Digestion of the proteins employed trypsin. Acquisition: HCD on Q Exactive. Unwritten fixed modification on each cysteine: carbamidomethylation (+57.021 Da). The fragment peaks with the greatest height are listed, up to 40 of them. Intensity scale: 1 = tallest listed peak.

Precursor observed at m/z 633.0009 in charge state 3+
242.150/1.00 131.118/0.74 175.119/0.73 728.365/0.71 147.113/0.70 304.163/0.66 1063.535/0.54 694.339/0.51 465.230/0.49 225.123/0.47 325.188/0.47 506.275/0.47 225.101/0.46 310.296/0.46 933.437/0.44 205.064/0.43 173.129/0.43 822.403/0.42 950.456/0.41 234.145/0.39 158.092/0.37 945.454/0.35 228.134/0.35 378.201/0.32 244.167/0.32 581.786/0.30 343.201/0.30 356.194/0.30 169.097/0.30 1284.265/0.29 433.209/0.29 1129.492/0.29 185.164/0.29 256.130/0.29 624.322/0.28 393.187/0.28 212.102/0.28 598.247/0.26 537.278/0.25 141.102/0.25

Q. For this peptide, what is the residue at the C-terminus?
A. K (lysine).

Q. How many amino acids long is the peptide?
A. It contains 19 residues.

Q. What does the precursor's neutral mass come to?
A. (m/z − 1.00728) × 3 = 1895.981 Da.

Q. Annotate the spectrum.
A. 147.113 (y1), 234.145 (y2), 378.201 (y4), 465.230 (y5), 694.339 (y8), 822.403 (y9), 950.456 (y10), 1063.535 (y11), 728.365 (y15(2+)), 242.150 (b2), 343.201 (b3), 933.437 (y10-17), 225.123 (b2-17), 325.188 (b3-18), 141.102 (internal PA-28), 169.097 (internal PA), 225.101 (internal SH), 256.130 (internal PAS), 393.187 (internal PASH), 506.275 (internal PASHL)

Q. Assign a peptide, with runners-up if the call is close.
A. IQTVPASHLQQGTASGSSK
Certainty: firm, 99%